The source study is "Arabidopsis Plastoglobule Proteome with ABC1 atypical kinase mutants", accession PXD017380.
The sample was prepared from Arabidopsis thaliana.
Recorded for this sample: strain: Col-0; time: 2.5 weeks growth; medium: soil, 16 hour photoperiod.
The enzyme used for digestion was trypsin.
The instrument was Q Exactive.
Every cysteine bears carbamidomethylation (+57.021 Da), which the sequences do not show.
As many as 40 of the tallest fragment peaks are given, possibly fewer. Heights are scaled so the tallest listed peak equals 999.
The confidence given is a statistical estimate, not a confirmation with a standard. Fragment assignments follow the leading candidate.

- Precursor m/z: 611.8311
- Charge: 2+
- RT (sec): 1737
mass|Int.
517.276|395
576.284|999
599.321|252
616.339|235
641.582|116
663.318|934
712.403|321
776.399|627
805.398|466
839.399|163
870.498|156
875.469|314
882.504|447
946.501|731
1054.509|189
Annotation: y5 576.284, y6-64 599.321, y6 663.318, y7-64 712.403, y7 776.399, y8 875.469, y9-64 882.504, y9 946.501
Peptide candidates:
* IYAVISPQM[+15.9949]GK, 0.99
Elemental formula: C55H91N13O16S
Mass error: +4.0 ppm
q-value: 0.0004
Residues the ladder does not order: I1-Y2, P7-K11